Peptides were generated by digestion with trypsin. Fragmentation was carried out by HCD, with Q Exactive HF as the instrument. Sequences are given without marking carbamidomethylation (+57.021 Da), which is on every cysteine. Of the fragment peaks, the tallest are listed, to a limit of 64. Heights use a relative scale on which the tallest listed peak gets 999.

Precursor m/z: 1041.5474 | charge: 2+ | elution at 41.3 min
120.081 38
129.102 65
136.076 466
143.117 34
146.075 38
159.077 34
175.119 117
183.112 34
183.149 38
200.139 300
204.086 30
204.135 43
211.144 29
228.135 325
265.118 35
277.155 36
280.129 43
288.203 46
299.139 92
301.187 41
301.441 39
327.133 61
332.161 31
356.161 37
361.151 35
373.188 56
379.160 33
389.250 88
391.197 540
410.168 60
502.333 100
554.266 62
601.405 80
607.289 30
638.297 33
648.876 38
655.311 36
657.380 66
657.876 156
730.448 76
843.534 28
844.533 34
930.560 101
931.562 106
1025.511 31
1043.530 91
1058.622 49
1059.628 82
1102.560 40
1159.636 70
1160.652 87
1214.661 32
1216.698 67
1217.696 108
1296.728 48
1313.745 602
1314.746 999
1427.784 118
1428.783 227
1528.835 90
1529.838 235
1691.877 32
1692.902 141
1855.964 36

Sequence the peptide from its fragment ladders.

The precursor, m/z 1041.5474 with charge state 2+, has neutral mass 2081.080 Da.

y ions read from the C-terminal end; the starting point is water plus a proton (19.018):
y1 175.119: +156.101 = R
y2 288.203: +113.084 = L/I
y3 389.250: +101.047 = T
y4 502.333: +113.083 = L/I
y5 601.405: +99.072 = V
y6 730.448: +129.043 = E
y7 843.534: +113.086 = L/I
y8 930.560: +87.026 = S
y9 1058.622: +128.062 = Q
y11 1216.698: +158.076 = a gap (could be A + S, or G + T, in either order)
y12 1313.745: +97.047 = P
y13 1427.784: +114.039 = N
y14 1528.835: +101.051 = T
What remains between the final y ion and the whole peptide (MH+)? 553.25 = a gap, left open

b ladder from the N-terminus, baseline proton = 1.007:
b2 228.135: +227.128 = a gap (could be A + R, or L/I + N, or Q + V, in either order)
b3 391.197: +163.062 = Y
b4 554.266: +163.069 = Y
b5 655.311: +101.045 = T

Together the steps give (227.128 Da)YYTNP(158.076 Da)QSLEVLTLR, with each open stretch written as its mass. L is written for L/I.

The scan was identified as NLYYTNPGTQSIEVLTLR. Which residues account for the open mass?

NL accounts for the 227.128 gap (calc. 227.127).
GT accounts for the 158.076 gap (calc. 158.069).
Its calculated mass is 2081.079 Da, and the precursor gives 2081.080.

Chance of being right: 99%
Assignments: 1313.745 [y12] | 391.197 [b3] | 136.076 [Y immonium] | 228.135 [b2] | 200.139 [a2] | 1427.784 [y13] | 175.119 [y1] | 931.562 [y8 M+1] | 930.560 [y8] | 502.333 [y4] | 299.139 [internal YY-CO] | 1528.835 [y14] | 389.250 [y3] | 601.405 [y5] | 730.448 [y6] | 1216.698 [y11] | 657.380 [y12++] | 554.266 [b4] | 327.133 [internal YY] | 373.188 [b3-H2O] | 1058.622 [y9] | 1296.728 [y12-NH3] | 288.203 [y2] | 277.155 [internal LY] | 655.311 [b5] | 361.151 [internal YTN-H2O] | 265.118 [internal YT] | 159.077 [internal GT] | 379.160 [internal YTN] | 1691.877 [y15] | 843.534 [y7]